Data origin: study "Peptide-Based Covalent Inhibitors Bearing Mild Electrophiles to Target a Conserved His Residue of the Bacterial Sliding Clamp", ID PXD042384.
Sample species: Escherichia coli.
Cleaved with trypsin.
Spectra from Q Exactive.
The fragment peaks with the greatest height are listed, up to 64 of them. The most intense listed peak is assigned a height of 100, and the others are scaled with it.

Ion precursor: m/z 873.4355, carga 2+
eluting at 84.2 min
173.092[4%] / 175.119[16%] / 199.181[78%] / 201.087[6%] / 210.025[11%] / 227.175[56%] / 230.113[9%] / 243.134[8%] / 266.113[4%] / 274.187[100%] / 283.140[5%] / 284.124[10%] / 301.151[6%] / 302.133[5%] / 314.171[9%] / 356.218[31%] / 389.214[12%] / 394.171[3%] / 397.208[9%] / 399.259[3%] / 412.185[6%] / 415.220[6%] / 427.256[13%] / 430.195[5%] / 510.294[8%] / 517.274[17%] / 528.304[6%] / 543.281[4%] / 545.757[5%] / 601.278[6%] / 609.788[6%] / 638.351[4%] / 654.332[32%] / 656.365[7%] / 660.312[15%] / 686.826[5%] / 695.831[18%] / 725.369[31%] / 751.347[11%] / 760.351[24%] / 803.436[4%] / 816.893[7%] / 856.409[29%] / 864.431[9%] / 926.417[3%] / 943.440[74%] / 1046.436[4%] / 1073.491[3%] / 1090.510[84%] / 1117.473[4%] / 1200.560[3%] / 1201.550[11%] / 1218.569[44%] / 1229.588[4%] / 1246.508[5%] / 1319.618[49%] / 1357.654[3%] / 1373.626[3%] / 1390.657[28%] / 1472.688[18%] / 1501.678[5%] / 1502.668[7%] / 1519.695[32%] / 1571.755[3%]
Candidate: LIEATQFSMAHQDVR (prob. 99%)
PTMs: none
Molecular formula: C75H120N22O24S
Bond coverage: 14 of 14
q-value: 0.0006
Observed mass: 1744.856 Da
Residues the ladder does not order: none
Peak annotations:
mz,ion
175.119,y1
274.187,y2
389.214,y3
517.274,y4
654.332,y5
725.369,y6
856.409,y7
943.440,y8
1090.510,y9
545.757,y9++
1218.569,y10
609.788,y10++
1319.618,y11
660.312,y11++
1390.657,y12
695.831,y12++
1519.695,y13
760.351,y13++
816.893,y14++
227.175,b2
356.218,b3
427.256,b4
528.304,b5
656.365,b6
803.436,b7
1229.588,b11
1357.654,b12
1472.688,b13
1571.755,b14
926.417,y8-NH3
1073.491,y9-NH3
1200.560,y10-H2O
1201.550,y10-NH3
601.278,y10-NH3++
1373.626,y12-NH3
686.826,y12-H2O++
1501.678,y13-H2O
1502.668,y13-NH3
751.347,y13-H2O++
510.294,b5-H2O
638.351,b6-H2O
199.181,a2
399.259,a4
864.431,precursor-H2O++
173.092,internal-AT
201.087,internal-EA
230.113,internal-TQ
243.134,internal-IE
283.140,internal-ATQ-H2O
284.124,internal-EAT-H2O
301.151,internal-ATQ
302.133,internal-EAT
314.171,internal-IEA
415.220,internal-IEAT
430.195,internal-EATQ